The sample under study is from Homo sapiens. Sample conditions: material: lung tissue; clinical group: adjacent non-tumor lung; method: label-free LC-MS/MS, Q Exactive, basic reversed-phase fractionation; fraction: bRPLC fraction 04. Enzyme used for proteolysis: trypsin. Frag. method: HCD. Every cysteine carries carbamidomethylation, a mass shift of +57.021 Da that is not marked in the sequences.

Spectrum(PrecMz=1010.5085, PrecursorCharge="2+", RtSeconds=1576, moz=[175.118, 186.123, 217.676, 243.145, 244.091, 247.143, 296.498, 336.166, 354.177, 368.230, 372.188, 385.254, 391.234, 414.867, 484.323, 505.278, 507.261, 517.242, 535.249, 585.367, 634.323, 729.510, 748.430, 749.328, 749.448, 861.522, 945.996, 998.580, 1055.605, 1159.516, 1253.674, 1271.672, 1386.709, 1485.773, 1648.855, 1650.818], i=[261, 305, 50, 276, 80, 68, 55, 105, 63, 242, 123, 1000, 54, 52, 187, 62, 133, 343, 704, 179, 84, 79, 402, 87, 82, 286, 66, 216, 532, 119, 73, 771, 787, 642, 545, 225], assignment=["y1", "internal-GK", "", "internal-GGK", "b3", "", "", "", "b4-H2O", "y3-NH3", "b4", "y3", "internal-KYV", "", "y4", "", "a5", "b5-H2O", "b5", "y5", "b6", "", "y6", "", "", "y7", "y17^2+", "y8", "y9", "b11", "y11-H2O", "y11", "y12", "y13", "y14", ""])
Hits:
1. [Acetyl]-SGGKYVDSEGHLYTVPIR, 0.99
Monoisotopic mass: 2019.0062 Da | Mass error: -1.8 ppm | Backbone bonds with an ion: 14 of 17 | Protein match: Caveolin-1 (CAV1, Q03135) | Neutral mass: 2019.002 Da | Order not shown by the fragments: S8-E9, P16-I17